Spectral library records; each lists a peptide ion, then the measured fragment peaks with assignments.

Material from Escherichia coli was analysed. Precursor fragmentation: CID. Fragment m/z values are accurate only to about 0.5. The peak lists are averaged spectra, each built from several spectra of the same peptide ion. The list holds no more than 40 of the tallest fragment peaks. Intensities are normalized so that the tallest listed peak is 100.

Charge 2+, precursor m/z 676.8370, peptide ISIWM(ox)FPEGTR
	1040.50; 24.8 (y8 iso1)
	1039.50; 57.3 (y8)
	928.60; 9.3
	854.50; 22.6 (y7 iso1)
	853.40; 82.6 (y7)
	794.50; 9.0 (b6)
	776.40; 8.8 (b6-H2O)
	767.60; 8.2
	766.40; 10.0 (a6)
	737.50; 7.9
	730.30; 8.6
	707.40; 27.8 (y6 iso1)
	706.40; 100.0 (y6)
	688.40; 9.1 (y6-H2O)
	649.80; 10.4
	647.40; 18.0 (b5)
	646.40; 8.8
	645.10; 22.3
	636.20; 8.9
	635.20; 11.4
	629.20; 13.0
	620.40; 18.9 (y10++)
	619.60; 12.2
	617.20; 13.6
	616.40; 10.9
	611.50; 13.4
	605.40; 9.7
	603.20; 8.6
	598.70; 8.0
	583.40; 7.7
	577.00; 35.4 (y9++)
	567.70; 8.1
	560.20; 21.8 (y5 iso1)
	559.30; 86.7 (y5)
	555.10; 10.9
	545.70; 8.2
	520.30; 45.8 (y8++)
	516.10; 20.6
	500.30; 10.3 (b4)
	296.30; 8.5 (b3-H2O)
Est. probability: 99%

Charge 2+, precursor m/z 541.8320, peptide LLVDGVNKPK
	858.40; 9.9
	857.40; 41.6 (y8 iso1)
	856.50; 100.0 (y8)
	840.30; 9.9
	839.50; 25.8 (b8)
	838.40; 10.7 (y8-H2O)
	758.20; 26.8 (y7 iso1)
	757.30; 85.0 (y7)
	740.40; 7.1
	739.40; 8.9 (y7-H2O)
	710.90; 12.3
	658.40; 7.0
	643.30; 13.3 (y6 iso1)
	642.20; 77.9 (y6)
	624.10; 6.6
	597.10; 9.1
	586.40; 7.9
	585.30; 9.6 (y5)
	533.80; 9.7
	533.00; 33.7 (parent-H2O++)
	524.30; 14.8
	523.50; 20.0
	520.30; 10.6
	519.60; 21.1
	498.20; 6.5 (b5)
	496.80; 6.7
	487.20; 11.5
	486.40; 23.9
	485.30; 45.6 (y9++)
	470.40; 8.2
	441.30; 16.9 (b4)
	429.80; 10.9
	428.80; 94.3 (y8++)
	419.80; 20.3
	325.30; 11.4
	322.10; 25.7
	244.20; 9.2 (y2)
	227.10; 28.9 (b2)
	226.40; 10.7
	199.20; 10.9 (a2)
Est. probability: 99%